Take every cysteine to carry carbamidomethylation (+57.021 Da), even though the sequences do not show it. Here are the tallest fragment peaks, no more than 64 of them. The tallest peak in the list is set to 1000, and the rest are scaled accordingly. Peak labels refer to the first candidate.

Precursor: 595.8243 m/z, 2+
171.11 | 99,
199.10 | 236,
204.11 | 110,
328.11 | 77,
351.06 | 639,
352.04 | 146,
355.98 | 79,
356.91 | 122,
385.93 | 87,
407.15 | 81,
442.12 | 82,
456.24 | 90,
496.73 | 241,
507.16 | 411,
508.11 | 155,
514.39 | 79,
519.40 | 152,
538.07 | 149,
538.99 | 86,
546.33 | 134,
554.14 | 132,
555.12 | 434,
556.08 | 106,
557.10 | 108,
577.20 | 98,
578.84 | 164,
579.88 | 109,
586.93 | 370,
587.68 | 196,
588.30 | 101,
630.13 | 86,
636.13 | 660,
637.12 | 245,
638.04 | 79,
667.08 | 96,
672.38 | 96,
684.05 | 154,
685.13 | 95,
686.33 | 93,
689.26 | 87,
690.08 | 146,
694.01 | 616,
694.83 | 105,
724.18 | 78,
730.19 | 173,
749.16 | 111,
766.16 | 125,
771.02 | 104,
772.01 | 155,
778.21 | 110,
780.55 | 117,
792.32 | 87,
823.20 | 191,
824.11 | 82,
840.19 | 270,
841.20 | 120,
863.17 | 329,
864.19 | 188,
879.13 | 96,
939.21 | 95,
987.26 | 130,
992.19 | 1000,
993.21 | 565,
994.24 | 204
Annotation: {"171.11": "a(2)", "199.10": "b(2)", "204.11": "y(2)", "328.11": "b(3)", "351.06": "y(3)", "352.04": "y(3) M+1", "442.12": "b(4)", "496.73": "y(9)²⁺", "507.16": "y(5)", "508.11": "y(5) M+1", "538.07": "b(5)-NH3", "546.33": "y(10)²⁺", "555.12": "b(5)", "556.08": "b(5) M+1", "586.93": "p-H2O²⁺", "636.13": "y(6)", "637.12": "y(6) M+1", "667.08": "b(6)-NH3", "684.05": "b(6)", "724.18": "b(7)-NH3", "749.16": "y(7)", "823.20": "b(8)-NH3", "824.11": "b(8)-NH3 M+1", "840.19": "b(8)", "841.20": "b(8) M+1", "863.17": "y(8)", "864.19": "y(8) M+1", "987.26": "b(9)", "992.19": "y(9)", "993.21": "y(9) M+1"}
Call: VVENIEGVFGK - 99%
Molecular formula: C54H87N13O17
Error: -0.2 ppm
Share of listed intensity explained: 64%
Bonds covered: 8 of 10
Observed mass: 1189.634 Da

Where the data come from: The proteins had been digested by trypsin. For these spectra the fragmentation method was CID. Fragment tolerance: 0.5 m/z.